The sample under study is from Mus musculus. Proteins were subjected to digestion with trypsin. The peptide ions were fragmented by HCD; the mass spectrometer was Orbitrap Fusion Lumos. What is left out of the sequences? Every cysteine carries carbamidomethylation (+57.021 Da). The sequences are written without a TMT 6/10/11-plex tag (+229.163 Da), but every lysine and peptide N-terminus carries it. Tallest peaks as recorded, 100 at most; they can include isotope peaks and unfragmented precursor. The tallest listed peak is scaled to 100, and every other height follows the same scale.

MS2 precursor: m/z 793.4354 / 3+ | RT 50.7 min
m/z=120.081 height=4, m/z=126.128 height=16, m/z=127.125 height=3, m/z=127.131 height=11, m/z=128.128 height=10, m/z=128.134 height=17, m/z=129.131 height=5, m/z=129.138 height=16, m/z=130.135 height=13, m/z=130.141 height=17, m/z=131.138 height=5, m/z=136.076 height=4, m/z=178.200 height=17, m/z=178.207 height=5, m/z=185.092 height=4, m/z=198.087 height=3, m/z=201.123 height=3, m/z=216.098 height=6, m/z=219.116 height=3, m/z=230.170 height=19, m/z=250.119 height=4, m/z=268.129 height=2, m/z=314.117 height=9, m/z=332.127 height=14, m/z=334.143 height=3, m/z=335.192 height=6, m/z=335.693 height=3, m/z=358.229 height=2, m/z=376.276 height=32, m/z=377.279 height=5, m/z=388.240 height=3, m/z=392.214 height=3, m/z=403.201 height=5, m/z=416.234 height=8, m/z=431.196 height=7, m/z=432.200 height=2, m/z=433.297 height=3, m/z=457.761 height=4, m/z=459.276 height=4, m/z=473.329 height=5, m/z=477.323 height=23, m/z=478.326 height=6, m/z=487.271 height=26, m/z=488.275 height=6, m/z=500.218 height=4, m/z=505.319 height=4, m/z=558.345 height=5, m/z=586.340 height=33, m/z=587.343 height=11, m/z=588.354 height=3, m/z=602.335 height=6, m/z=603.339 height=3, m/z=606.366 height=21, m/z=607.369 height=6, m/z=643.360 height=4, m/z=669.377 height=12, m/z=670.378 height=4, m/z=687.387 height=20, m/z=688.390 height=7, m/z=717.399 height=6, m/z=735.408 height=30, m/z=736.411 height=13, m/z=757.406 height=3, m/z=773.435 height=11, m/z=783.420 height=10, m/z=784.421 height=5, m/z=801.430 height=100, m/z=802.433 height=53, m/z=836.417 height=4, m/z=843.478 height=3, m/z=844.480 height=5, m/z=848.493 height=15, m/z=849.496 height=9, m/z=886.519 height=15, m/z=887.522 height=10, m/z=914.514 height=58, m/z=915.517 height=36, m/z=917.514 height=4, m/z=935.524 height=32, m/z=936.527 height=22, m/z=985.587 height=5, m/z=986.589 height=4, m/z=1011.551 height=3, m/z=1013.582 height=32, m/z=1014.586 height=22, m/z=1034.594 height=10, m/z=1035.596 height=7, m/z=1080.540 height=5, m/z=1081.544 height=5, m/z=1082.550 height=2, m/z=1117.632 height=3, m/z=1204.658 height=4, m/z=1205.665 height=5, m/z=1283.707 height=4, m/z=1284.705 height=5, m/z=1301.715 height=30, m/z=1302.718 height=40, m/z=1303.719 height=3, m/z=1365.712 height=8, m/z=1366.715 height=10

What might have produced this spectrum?
#1 GEAVTNLVPSM[Oxidation]VSLEETK	99%

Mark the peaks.
376.28,y1 +K
477.32,y2 +T
606.37,y3 +E
735.41,y4 +E
848.49,y5 +L
935.52,y6 +S
1034.59,y7 +V
1365.71,y10 +PSM[Oxidation]
416.23,b2 +GE
487.27,b3 +A
586.34,b4 +V
687.39,b5 +T
801.43,b6 +N
914.51,b7 +L
1013.58,b8 +V
588.35,y3-H2O
717.40,y4-H2O
917.51,y6-H2O
1117.63,y8-CH4SO
1204.66,y9-CH4SO
1301.72,y10-CH4SO
669.38,b5-H2O
783.42,b6-H2O
388.24,a2
459.28,a3
558.35,a4
773.44,a6
886.52,a7
985.59,a8
185.09,internal PS
198.09,internal TN-H2O
201.12,internal VT
216.10,internal TN
314.12,internal PSM[Oxidation]-H2O
332.13,internal PSM[Oxidation]
334.14,internal SM[Oxidation]V
431.20,internal VPSM[Oxidation]
230.17,whole tag
126.13,tag reporter
127.13,tag reporter
127.13,tag reporter
128.13,tag reporter
128.13,tag reporter
129.13,tag reporter
129.14,tag reporter
130.14,tag reporter
130.14,tag reporter
131.14,tag reporter
377.28,y1 M+1
432.20,internal VPSM[Oxidation] M+1
478.33,y2 M+1
488.28,b3 M+1
587.34,b4 M+1
607.37,y3 M+1
670.38,b5-H2O M+1
688.39,b5 M+1
736.41,y4 M+1
784.42,b6-H2O M+1
802.43,b6 M+1
849.50,y5 M+1
887.52,a7 M+1
915.52,b7 M+1
936.53,y6 M+1
986.59,a8 M+1
1014.59,b8 M+1
1035.60,y7 M+1
1205.67,y9-CH4SO M+1
1302.72,y10-CH4SO M+1
1303.72,y10-CH4SO M+2
1366.72,y10 M+1

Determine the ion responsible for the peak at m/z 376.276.
Peak at m/z 376.276, assigned y1: the last residue (K), charge 1+.

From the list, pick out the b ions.
b2, b3, b4, b5, b6, b7 and b8.

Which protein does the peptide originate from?
Proteasome activator complex subunit 4 (Psme4, Q5SSW2), residues 833 to 850.

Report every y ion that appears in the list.
y1, y2, y3, y4, y5, y6, y7 and y10.